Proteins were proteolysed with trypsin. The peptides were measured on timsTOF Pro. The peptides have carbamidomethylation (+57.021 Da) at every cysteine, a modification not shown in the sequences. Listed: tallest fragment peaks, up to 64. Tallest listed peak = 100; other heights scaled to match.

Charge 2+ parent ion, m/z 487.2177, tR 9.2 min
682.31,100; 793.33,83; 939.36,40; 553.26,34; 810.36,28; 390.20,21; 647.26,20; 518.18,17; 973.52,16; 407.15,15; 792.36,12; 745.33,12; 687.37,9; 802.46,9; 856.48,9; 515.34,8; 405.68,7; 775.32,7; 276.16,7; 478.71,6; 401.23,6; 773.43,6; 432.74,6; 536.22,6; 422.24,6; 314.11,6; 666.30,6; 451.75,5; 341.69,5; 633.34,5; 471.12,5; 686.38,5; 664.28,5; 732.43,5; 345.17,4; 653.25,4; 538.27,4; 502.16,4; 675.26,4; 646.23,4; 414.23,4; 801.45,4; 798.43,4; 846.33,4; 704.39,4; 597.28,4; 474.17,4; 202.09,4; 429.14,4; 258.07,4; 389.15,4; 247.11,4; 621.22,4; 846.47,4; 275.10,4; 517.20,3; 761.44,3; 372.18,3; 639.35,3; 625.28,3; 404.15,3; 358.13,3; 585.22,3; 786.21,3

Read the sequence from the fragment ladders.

A precursor at m/z 487.2177 with charge 2+ means a neutral mass of 972.421 Da.

The y ladder begins at 19.018 (water plus a proton) and is read from the C-terminus:
y2 276.16: +257.14 = maybe E + K, or R + T; order not shown
y3 390.20: +114.04 = N
y4 553.26: +163.06 = Y
y5 682.31: +129.05 = E
y6 810.36: +128.05 = Q
What is left from the last y ion to MH+: 163.07 = Y

So far the sequence reads YQEYN[257.14], with masses in place of the unread parts.

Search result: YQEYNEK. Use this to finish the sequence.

Gap 257.14 -> EK (257.138)
Its calculated mass is 972.419 Da, and the precursor gives 972.421.

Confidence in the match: 99%
Peak annotations: 275.10 (b2-NH3), 276.16 (y2), 372.18 (y3-H2O), 390.20 (y3), 404.15 (b3-NH3), 405.68 (y6^2), 478.71 (parent-NH3^2), 553.26 (y4), 664.28 (y5-H2O), 682.31 (y5), 792.36 (y6-H2O), 793.33 (y6-NH3), 810.36 (y6)